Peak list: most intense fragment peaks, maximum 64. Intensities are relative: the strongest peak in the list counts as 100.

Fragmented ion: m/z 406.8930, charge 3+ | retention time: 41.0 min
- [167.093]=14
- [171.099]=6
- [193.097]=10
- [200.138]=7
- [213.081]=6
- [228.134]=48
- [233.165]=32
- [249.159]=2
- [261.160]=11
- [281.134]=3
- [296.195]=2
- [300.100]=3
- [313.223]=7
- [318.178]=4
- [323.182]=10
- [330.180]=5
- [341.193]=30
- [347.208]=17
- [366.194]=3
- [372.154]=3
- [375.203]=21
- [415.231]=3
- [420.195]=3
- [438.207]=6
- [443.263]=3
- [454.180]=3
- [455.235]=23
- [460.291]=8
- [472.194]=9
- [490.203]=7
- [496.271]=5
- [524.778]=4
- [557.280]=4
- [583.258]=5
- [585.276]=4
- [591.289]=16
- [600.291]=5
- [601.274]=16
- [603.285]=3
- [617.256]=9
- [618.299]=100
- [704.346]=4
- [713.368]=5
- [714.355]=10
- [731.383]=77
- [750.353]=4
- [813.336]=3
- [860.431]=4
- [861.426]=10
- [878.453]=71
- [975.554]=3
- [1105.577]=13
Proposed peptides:
* IGGLFIYNH[+57.0215]K, 70%
Peak annotations:
  171.099 y2^2+
  200.138 a3
  228.134 b3
  233.165 int LF-CO
  261.160 int LF
  318.178 int GLF
  323.182 y2-H2O
  341.193 y2
  366.194 y5^2+
  375.203 int GGLF
  438.207 y3-NH3
  455.235 y3
  472.194 int YNH[+57.0215]
  496.271 y7^2+
  524.778 y8^2+
  585.276 int IYNH[+57.0215]
  600.291 y4-H2O
  601.274 y4-NH3
  618.299 y4
  714.355 y5-NH3
  731.383 y5
  861.426 y6-NH3
  878.453 y6
  1105.577 y9

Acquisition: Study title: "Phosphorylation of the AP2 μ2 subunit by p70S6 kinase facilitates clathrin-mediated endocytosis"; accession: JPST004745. The origin of the sample is Rattus rattus. The study asks whether p70S6 kinase phosphorylates the μ2 subunit (Ap2m1) of the endocytic adaptor complex AP2. Digestion of the proteins employed trypsin. Spectrometer: LTQ Orbitrap Elite.